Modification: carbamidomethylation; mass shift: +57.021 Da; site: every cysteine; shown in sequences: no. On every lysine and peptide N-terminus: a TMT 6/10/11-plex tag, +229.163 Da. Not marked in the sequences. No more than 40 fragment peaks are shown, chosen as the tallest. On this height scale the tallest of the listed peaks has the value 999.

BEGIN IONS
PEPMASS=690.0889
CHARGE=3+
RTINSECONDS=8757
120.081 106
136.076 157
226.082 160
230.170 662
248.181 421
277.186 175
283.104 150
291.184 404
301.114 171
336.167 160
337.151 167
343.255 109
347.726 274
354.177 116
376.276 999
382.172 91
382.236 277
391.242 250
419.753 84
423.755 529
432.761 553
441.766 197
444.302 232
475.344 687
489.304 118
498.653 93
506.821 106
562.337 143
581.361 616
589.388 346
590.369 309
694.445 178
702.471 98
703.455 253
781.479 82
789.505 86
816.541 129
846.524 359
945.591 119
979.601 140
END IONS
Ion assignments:
whole tag: 230.170
b3^2: 291.184
b1: 343.255
b4^2: 347.726
y1: 376.276
b5-18^2: 382.236
b5^2: 391.242
b6-18^2: 432.761
b6^2: 441.766
b2: 444.302
y2: 475.344
b7-18^2: 489.304
b8^2: 562.337
b3: 581.361
y3: 589.388
b4: 694.445
y4: 702.471
b5: 781.479
y5: 789.505
y6: 846.524
y7: 945.591
Top candidate: ITHLSTLQVGSLNVK 0.99
Modified residues: only the fixed ones | Monoisotopic mass: 2067.2458 Da | Mass error: -0.4 ppm | Matched intensity: 66% | Bonds covered: 13 of 14 | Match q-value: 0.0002 | Protein's organism: Homo sapiens | Neutral mass: 2067.245 Da | Order not fixed by the main ion series: L7-Q8

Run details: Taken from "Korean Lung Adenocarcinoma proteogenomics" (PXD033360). The analysed material came from Homo sapiens. Sample details: material: lung tissue; clinical group: never-smoker lung adenocarcinoma without EGFR or ALK alteration; extract: tryptic peptides, high-pH reversed-phase fraction, global proteome; fraction: 1. The digestion used trypsin. Mass spectrometer: Q Exactive. Fragmentation method: HCD.